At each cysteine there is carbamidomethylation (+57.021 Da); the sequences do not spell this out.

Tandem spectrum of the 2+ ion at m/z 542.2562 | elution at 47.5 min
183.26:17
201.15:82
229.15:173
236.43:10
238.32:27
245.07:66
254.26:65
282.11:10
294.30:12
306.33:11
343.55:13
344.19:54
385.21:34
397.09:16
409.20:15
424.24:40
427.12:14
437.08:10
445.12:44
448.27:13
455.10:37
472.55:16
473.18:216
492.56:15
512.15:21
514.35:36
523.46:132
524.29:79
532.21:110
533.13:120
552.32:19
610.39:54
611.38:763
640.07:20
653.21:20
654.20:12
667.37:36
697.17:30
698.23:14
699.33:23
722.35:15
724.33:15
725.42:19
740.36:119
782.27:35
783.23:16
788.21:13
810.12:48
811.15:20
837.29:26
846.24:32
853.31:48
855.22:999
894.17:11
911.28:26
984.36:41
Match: VEDEPEFGR[Label:13C(6)] - 0.99
Formula: C40[13C]6H68N12O18; Precursor mass error: +0.2 ppm; Bonds covered: 7 of 8; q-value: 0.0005; Source protein: Nestin (Nes, Q6P5H2); Taxon: Mus musculus; Order not shown by the fragments: G8-R9
Fragment ions: 855.22 y(7) | 611.38 y(5) | 473.18 b(4) | 229.15 b(2) | 533.13 precursor-H2O 2+ | 740.36 y(6) | 201.15 a(2) | 344.19 b(3) | 445.12 a(4) | 984.36 y(8) | 455.10 b(4)-H2O | 514.35 y(4) | 385.21 y(3) | 846.24 b(7) | 238.32 y(2) | 837.29 y(7)-H2O | 699.33 b(6)

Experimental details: Sample organism: Mus musculus. Sample conditions: strain: TtT/GF; material: cultured cells; silac mix: vehicle (light) and SB431542 TGFβ receptor I inhibitor (heavy); fraction: fraction 1. Digestion: trypsin. Data were collected on LTQ Orbitrap. MS2 resolution: low (0.5 m/z tolerance).